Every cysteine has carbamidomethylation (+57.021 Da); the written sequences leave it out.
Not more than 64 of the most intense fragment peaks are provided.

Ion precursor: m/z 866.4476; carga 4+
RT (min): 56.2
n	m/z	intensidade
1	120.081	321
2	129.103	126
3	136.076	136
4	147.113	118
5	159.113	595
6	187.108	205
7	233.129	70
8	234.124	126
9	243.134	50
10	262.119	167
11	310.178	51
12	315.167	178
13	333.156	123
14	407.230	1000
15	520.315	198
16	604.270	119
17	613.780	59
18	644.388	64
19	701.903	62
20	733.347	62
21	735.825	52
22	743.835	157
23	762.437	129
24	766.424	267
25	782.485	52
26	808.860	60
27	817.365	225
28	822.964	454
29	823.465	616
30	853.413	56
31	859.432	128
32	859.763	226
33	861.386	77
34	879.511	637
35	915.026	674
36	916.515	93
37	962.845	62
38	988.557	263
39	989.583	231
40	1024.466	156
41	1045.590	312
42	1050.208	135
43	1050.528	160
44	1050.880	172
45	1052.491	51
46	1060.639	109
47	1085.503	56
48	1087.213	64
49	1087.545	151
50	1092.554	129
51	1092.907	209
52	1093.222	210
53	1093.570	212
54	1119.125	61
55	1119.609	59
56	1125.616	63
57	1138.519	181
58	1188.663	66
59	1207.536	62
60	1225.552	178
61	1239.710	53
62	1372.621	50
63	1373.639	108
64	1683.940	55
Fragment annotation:
120.081  imm. F
129.103  y(1)-H2O
136.076  imm. Y
147.113  y(1)
159.113  a(2)
187.108  b(2)
234.124  int(FN-CO)
243.134  int(LE)
262.119  int(FN)
310.178  y(2)
315.167  b(3)
333.156  int(NFA)
407.230  y(3)
520.315  y(4)
604.270  b(10)-H2O++
644.388  y(11)++
701.903  y(12)++
733.347  b(6)
743.835  b(12)++
762.437  y(6)
766.424  y(13)++
808.860  b(13)-NH3++
817.365  b(13)++
822.964  y(14)++
823.465  y(14)++ isotope
879.511  y(15)++
915.026  y(16)++
988.557  y(17)++
1024.466  b(8)
1045.590  y(18)++
1060.639  y(9)
1092.554  y(27)+++
1119.125  y(19)++
1138.519  b(9)
1207.536  b(10)-H2O
1225.552  b(10)
1372.621  b(11)
Interpretation: SVQMMRQYNSFNFALLEDVQAKVLEIPYK isolated at M+1, high, 90%
Modifications: none
Chemical formula: C157H245N39O45S2
Share of listed intensity explained: 74%
Protein: Serpin B4 (SERPINB4, P48594)
Position in protein: 209-237
Organism: Homo sapiens
Precursor neutral mass: 3461.761 Da (M+1 peak)
Order taken from the database: S1-V2, M4-R6, Q7-Y8, V19-Q20, A21-V23, L24-E25

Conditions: The sample comes from Homo sapiens. The enzyme used for digestion was trypsin. Precursor fragmentation: HCD.